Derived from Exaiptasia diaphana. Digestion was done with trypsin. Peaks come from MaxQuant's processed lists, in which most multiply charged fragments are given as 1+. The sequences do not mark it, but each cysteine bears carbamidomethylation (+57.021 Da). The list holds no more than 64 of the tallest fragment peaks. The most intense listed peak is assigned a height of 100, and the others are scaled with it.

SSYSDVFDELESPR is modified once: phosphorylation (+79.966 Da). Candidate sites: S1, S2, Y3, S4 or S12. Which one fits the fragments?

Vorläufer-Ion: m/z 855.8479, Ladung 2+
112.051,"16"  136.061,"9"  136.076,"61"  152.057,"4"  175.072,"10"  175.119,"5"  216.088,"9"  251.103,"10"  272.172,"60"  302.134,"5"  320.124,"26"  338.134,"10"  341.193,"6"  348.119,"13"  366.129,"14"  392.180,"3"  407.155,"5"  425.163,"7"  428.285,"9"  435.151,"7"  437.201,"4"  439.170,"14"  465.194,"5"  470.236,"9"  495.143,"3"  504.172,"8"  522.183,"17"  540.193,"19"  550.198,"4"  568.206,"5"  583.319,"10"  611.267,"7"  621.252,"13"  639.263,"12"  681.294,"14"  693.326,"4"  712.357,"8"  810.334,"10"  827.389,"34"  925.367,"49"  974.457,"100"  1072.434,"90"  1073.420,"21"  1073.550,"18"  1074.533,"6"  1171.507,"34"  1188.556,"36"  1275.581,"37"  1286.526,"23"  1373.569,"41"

The modification is located at S12, i.e. SSYSDVFDELES[+79.9663]PR. S12 fits y7 at 925.367, y8 at 1072.434 and y9 at 1171.507; the alternative, S4, fails to. The evidence from y7 at 925.367, y8 at 1072.434 and y11 at 1373.569 fits S12 and not Y3. A fit to y7 at 925.367, y8 at 1072.434 and y11 at 1373.569 is obtained with S12 and not with S2.

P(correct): 99%
Fragment assignments: 136.076 [imm(Y)], 175.072 [b2], 175.119 [y1], 251.103 [internal SY], 272.172 [y2], 302.134 [internal SDV], 320.124 [b3-H2O], 338.134 [b3], 341.193 [y3-H3PO4], 348.119 [internal YSD-H2O], 366.129 [internal YSD], 407.155 [b4-H2O], 425.163 [b4], 439.170 [y3], 465.194 [internal YSDV], 470.236 [y4-H3PO4], 522.183 [b5-H2O], 540.193 [b5], 550.198 [y4-H2O], 568.206 [y4], 583.319 [y5-H3PO4], 611.267 [a6], 621.252 [b6-H2O], 639.263 [b6], 681.294 [y5], 712.357 [y6-H3PO4], 810.334 [y6], 827.389 [y7-H3PO4], 925.367 [y7], 974.457 [y8-H3PO4], 1072.434 [y8], 1171.507 [y9], 1188.556 [y10-H3PO4], 1275.581 [y11-H3PO4], 1286.526 [y10], 1373.569 [y11]